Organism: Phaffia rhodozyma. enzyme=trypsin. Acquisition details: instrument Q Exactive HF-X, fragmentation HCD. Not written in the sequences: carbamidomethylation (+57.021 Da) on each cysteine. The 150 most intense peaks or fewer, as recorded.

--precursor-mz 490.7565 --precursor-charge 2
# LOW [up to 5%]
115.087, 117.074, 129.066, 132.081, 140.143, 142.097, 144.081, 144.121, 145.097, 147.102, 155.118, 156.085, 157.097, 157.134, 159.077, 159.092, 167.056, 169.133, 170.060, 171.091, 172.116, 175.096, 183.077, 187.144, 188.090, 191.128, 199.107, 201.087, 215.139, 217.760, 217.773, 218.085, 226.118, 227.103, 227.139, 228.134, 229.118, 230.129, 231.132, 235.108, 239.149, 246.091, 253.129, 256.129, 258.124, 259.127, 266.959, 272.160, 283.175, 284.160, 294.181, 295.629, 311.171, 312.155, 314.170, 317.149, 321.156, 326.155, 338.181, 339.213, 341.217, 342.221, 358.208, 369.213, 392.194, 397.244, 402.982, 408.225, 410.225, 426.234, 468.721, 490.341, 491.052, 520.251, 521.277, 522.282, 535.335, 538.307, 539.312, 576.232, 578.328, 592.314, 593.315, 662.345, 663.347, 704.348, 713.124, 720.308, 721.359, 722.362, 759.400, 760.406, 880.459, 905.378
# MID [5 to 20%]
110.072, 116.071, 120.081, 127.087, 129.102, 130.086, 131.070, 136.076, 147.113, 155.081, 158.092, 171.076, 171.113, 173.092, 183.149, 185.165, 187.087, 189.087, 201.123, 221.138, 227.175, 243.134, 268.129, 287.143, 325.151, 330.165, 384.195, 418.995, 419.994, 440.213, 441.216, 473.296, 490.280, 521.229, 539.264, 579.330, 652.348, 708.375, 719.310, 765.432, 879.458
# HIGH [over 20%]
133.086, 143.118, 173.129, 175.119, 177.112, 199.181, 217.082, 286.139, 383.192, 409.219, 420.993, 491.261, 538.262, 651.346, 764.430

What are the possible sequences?
TDLLEAYR
Confidence: 99%
Lower-ranked matches: none

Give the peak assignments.
  136.076 imm. Y
  158.092 y1-NH3+
  175.119 y1+
  189.087 a2+
  217.082 b2+
  218.085 b2+ iso1
  312.155 b3-H2O+
  314.170 int. LEA
  321.156 y2-NH3+
  330.165 b3+
  338.181 y2+
  392.194 y3-NH3+
  409.219 y3+
  410.225 y3+ iso1
  520.251 y4-H2O+
  538.262 y4+
  539.264 y4+ iso1
  651.346 y5+
  652.348 y5+ iso1
  764.430 y6+
  765.432 y6+ iso1
  879.458 y7+
  880.459 y7+ iso1

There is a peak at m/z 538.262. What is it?
m/z 538.262 represents y4+, namely the last 4 residues (EAYR), charge 1+.

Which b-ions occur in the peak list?
b2 and b3.

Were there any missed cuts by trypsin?
No, none.

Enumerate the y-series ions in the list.
y1, y2, y3, y4, y5, y6 and y7.